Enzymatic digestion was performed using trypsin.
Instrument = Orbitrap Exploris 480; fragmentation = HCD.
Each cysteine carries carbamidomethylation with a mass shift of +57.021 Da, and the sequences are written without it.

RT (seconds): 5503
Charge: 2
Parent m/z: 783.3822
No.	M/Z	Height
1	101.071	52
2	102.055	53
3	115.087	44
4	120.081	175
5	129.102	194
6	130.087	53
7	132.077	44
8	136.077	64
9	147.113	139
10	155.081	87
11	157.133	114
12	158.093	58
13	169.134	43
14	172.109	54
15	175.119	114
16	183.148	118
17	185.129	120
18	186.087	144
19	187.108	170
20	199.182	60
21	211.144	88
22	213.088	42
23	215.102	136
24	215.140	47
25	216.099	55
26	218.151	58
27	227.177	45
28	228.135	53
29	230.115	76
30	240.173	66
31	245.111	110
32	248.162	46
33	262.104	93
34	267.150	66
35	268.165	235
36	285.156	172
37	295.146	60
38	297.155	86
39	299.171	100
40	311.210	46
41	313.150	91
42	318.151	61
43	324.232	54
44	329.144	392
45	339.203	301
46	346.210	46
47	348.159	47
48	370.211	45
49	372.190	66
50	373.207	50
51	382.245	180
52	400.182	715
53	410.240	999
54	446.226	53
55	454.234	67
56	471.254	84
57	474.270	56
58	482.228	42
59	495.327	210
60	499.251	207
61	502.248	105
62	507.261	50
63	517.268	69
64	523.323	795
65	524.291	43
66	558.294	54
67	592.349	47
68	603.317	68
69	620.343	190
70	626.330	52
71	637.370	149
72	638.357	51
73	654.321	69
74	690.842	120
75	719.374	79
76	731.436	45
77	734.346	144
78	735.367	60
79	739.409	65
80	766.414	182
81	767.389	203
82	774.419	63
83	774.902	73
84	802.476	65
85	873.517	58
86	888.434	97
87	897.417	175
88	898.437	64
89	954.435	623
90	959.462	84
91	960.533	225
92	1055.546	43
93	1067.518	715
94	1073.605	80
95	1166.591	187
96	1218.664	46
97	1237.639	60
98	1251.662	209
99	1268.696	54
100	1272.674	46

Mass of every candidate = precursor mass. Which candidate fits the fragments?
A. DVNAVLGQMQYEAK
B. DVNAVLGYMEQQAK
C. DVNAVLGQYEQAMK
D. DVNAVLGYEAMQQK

Best fit: B
Matched fragment ions of the b and y series: 11 for A, 15 for B, 10 for C and 11 for D.

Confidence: 0.99
What each peak is:
* 101.071 = Imm-Q
* 102.055 = Imm-E
* 129.102 = y1-H2O
* 130.087 = y1-NH3
* 136.077 = Imm-Y
* 147.113 = y1
* 187.108 = a2
* 215.102 = b2
* 218.151 = y2
* 285.156 = internal-VNA
* 329.144 = b3
* 346.210 = y3
* 372.190 = a4
* 400.182 = b4
* 471.254 = a5
* 474.270 = y4
* 482.228 = b5-NH3
* 499.251 = b5
* 603.317 = y5
* 734.346 = y6
* 897.417 = y7
* 954.435 = y8
* 1067.518 = y9
* 1166.591 = y10
* 1237.639 = y11